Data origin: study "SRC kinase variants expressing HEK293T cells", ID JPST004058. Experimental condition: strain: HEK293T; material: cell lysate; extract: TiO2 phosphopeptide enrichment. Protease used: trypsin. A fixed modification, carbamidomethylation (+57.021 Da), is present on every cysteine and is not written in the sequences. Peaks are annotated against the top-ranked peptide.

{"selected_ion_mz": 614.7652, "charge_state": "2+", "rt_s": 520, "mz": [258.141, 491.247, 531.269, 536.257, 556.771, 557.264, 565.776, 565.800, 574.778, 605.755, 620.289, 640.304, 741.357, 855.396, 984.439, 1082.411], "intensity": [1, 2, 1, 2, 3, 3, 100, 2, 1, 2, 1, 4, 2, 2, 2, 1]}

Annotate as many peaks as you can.
ion	m/z
y4	491.247
y5	620.289
y9(2+)	531.269
b9	1082.411
y2-H2O	258.141
b6-H3PO4	640.304
b7-H3PO4	741.357
b8-H3PO4	855.396
b9-H3PO4	984.439
prec-H3PO4(2+)	565.776
prec-H2O(2+)	605.755

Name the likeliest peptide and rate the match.
S[Phospho]RDAVETNEK, probability 0.99